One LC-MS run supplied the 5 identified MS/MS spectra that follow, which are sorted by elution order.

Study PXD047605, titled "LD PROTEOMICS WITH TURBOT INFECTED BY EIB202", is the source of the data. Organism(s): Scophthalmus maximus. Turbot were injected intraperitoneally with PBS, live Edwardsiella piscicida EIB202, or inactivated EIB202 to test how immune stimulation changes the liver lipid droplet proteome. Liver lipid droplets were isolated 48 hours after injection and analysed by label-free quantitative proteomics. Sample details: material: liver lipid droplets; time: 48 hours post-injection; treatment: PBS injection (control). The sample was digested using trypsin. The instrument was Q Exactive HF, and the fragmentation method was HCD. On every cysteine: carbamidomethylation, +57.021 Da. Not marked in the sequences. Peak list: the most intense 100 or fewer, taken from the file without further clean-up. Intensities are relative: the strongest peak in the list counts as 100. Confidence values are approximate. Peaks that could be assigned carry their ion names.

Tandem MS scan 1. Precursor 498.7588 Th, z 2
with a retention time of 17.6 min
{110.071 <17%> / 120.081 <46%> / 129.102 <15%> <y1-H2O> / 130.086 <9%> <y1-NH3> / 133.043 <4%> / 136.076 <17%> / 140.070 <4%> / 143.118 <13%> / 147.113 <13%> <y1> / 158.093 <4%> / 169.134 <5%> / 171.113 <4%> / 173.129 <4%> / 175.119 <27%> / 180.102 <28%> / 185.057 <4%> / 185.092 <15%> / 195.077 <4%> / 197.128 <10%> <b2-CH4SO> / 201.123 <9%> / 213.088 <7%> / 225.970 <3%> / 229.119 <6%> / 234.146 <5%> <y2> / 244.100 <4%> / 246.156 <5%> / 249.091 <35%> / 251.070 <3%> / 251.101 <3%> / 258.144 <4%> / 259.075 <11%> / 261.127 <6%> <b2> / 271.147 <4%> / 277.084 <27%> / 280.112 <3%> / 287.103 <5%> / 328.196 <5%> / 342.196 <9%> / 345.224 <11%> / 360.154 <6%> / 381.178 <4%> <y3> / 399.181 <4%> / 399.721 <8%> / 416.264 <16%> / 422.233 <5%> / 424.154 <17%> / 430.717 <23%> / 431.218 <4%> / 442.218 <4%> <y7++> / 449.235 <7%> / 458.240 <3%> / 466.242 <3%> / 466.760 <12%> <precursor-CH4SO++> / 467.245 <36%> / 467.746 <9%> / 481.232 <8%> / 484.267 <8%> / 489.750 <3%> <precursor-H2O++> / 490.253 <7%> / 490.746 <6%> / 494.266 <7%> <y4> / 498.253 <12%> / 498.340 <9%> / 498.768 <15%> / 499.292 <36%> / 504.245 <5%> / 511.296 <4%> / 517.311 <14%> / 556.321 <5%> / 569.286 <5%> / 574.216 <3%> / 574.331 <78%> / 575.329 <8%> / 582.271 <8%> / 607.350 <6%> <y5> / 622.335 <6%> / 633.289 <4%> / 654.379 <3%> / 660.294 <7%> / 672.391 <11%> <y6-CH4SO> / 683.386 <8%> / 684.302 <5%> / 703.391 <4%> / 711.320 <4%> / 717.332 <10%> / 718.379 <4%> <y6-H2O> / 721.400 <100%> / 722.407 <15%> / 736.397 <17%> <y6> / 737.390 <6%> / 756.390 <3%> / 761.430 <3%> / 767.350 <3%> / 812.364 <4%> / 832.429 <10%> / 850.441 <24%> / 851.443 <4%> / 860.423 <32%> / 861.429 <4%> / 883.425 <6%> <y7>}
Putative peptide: LM[Oxidation]EILM[Oxidation]SK (fairly high)
Elemental formula: C42H77N9O14S2 | Monoisotopic mass: 995.5031 Da | Backbone bonds with an ion: 7 of 7 | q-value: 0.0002

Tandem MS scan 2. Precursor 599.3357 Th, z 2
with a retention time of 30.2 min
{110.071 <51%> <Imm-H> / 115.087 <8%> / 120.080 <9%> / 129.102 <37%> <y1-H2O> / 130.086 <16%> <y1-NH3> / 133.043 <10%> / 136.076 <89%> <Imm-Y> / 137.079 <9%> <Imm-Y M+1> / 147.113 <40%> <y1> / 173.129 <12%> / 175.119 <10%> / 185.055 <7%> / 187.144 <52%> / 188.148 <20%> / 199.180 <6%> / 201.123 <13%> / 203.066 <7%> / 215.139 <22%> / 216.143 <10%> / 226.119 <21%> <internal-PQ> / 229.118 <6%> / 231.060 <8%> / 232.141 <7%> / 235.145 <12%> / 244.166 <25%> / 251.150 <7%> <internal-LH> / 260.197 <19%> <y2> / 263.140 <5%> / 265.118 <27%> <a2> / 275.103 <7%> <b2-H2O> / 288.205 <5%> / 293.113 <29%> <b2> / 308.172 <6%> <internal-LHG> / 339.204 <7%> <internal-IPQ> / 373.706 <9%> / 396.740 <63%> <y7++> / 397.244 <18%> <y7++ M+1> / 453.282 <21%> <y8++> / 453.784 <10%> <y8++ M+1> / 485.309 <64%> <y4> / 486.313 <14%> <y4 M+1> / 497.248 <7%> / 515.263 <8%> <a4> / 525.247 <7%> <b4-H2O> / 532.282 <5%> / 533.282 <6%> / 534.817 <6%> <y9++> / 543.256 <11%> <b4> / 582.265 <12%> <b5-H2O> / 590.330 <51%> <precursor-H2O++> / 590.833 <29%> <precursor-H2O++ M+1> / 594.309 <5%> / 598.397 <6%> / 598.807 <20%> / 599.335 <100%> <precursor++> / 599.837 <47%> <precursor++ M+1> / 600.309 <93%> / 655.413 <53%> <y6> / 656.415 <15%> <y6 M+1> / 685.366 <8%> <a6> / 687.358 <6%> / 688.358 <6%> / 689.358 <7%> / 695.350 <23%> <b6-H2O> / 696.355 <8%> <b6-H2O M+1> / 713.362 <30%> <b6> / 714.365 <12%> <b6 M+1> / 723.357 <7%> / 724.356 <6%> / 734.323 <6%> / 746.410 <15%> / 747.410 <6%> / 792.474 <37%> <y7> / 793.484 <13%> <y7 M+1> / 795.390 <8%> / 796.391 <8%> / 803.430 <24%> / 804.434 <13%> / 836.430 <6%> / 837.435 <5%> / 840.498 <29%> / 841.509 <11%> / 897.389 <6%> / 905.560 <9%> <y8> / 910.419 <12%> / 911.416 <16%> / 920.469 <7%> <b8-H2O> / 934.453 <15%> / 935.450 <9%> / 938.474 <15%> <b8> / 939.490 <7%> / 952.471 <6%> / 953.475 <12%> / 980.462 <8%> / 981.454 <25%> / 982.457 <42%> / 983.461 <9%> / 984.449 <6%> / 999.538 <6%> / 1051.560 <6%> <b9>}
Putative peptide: EYLHGIPQLK (high)
Elemental formula: C56H88N14O15 | Monoisotopic mass: 1196.6554 Da | Backbone bonds with an ion: 7 of 9 | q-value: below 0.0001

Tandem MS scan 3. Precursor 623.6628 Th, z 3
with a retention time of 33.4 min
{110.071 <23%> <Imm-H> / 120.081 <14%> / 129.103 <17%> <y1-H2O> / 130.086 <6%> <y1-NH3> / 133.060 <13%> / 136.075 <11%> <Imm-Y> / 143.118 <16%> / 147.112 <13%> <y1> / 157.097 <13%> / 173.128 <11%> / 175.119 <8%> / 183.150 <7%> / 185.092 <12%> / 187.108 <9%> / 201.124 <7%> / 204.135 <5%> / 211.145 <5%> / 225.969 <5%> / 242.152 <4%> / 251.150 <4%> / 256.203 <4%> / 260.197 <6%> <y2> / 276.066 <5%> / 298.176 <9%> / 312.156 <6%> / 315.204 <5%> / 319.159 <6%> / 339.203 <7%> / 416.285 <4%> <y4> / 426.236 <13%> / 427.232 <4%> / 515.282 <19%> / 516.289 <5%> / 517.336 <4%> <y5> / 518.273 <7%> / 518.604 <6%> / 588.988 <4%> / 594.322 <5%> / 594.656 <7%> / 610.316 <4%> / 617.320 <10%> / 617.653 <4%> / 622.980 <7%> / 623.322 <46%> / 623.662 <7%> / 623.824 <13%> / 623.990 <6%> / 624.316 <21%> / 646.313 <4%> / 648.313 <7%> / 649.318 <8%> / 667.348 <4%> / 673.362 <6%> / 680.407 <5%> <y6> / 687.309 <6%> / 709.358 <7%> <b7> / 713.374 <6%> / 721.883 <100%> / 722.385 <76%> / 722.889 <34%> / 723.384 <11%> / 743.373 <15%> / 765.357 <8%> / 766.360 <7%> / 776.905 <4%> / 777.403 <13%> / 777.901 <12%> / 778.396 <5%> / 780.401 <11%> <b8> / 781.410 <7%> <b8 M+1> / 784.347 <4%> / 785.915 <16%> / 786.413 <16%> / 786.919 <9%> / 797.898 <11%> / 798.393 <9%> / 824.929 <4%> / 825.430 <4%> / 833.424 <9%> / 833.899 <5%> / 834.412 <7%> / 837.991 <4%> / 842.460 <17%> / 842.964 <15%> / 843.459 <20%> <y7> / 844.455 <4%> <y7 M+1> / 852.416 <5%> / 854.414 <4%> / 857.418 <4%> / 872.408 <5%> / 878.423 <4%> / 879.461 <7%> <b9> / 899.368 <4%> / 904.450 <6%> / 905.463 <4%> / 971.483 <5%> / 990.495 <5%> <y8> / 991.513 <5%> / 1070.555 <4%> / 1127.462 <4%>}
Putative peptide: ATLHSQAAVM[Oxidation]YYTGVLK (fairly high)
Elemental formula: C84H133N21O25S | Monoisotopic mass: 1867.9502 Da | Backbone bonds with an ion: 9 of 16 | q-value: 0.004
Probable co-eluting peptide: DCNCLHVVEPMPVDGK (3+, m/z 623.95): y2 = 204.14; b2 = 276.07; y3 = 319.16; y5 = 515.28; y7 = 743.37; y9 = 971.48; y10 = 1070.56; b9 = 1127.46

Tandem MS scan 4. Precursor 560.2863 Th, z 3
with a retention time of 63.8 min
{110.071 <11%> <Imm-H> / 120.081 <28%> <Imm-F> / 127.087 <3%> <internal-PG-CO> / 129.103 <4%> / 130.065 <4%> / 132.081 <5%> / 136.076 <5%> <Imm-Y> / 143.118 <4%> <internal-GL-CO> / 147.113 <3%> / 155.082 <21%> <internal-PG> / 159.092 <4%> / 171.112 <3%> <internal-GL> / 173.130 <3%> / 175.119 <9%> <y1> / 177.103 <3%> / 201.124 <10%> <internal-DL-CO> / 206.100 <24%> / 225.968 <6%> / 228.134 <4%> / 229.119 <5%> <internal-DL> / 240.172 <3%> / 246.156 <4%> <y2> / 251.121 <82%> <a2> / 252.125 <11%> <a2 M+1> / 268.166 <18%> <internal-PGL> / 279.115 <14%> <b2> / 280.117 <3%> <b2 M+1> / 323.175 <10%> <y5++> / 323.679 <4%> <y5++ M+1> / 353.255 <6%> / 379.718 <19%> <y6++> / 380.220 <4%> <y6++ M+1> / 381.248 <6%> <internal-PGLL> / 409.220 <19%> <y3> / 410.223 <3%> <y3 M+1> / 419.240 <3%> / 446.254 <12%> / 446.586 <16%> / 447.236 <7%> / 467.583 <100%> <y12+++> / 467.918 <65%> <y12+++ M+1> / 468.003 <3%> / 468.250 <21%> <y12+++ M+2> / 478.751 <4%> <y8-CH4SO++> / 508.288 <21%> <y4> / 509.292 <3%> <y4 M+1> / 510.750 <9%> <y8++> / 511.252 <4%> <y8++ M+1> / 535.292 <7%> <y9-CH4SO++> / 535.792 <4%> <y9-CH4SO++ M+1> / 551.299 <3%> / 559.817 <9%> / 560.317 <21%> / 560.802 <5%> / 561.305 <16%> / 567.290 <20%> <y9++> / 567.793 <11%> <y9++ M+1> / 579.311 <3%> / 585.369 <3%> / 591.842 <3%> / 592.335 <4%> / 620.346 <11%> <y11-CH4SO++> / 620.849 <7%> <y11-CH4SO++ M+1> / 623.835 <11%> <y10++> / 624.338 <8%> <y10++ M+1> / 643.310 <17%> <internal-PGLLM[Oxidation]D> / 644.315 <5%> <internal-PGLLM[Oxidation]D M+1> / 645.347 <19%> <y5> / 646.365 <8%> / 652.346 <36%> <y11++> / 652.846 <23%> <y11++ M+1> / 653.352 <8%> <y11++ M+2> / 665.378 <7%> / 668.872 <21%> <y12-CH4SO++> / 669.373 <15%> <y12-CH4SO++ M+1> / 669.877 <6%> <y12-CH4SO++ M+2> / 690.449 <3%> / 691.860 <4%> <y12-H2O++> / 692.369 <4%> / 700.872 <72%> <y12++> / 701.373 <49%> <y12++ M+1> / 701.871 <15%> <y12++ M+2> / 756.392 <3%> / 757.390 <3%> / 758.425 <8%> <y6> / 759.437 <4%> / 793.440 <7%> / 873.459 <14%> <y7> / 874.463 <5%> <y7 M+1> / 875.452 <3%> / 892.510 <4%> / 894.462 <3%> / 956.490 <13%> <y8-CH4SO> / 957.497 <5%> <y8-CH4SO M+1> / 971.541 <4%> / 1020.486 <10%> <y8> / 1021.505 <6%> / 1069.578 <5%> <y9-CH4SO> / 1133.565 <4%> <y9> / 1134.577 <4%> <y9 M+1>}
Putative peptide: MFPGLLM[Oxidation]DLHVYAR (high)
Elemental formula: C77H119N19O19S2 | Monoisotopic mass: 1677.8371 Da | Backbone bonds with an ion: 12 of 13 | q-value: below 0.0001

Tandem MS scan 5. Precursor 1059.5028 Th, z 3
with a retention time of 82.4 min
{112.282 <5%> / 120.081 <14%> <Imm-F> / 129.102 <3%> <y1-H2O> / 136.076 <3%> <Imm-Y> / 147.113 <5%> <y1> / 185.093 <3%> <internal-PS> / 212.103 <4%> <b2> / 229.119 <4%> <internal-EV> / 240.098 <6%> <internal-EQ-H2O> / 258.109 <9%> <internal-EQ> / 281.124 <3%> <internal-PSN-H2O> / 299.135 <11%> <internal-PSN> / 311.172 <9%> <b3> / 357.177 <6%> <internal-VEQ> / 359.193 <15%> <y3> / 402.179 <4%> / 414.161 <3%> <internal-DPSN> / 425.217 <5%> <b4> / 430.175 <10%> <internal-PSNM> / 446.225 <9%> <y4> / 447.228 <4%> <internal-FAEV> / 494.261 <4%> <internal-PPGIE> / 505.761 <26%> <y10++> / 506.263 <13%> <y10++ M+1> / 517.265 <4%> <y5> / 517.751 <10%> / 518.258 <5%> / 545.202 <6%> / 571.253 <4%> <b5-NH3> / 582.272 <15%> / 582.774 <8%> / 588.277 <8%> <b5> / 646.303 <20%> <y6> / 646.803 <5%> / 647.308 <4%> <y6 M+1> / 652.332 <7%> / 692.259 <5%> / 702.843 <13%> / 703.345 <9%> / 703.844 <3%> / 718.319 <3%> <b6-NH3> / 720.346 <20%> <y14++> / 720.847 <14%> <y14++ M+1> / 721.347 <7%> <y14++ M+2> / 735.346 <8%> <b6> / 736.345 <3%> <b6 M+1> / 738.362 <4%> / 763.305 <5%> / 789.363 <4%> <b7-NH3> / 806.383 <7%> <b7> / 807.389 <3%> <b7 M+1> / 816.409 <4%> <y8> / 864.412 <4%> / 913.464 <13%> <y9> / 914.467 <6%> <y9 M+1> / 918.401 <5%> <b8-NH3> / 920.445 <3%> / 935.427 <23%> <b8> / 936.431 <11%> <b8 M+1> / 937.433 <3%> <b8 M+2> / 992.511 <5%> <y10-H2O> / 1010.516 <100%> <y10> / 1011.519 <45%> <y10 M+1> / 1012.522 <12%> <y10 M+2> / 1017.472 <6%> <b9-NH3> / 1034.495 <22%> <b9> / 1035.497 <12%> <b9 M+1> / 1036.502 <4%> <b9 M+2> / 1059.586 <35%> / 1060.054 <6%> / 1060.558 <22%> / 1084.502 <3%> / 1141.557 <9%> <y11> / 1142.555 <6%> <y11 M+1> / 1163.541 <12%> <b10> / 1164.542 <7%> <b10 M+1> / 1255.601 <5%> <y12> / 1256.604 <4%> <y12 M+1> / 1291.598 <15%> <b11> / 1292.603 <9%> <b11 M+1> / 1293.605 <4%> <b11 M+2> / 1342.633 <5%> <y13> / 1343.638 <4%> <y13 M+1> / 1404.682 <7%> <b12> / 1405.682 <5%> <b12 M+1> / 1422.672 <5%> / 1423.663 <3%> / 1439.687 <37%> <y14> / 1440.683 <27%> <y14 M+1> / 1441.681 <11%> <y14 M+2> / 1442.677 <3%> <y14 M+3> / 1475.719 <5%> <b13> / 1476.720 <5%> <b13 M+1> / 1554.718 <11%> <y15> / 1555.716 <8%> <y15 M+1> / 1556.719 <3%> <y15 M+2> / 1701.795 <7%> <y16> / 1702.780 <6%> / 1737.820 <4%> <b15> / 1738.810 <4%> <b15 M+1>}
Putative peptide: NPVNYFAEVEQLAFDPSNMPPGIEASPDK (high)
Elemental formula: C142H210N34O47S | Monoisotopic mass: 3175.4808 Da | Backbone bonds with an ion: 25 of 28 | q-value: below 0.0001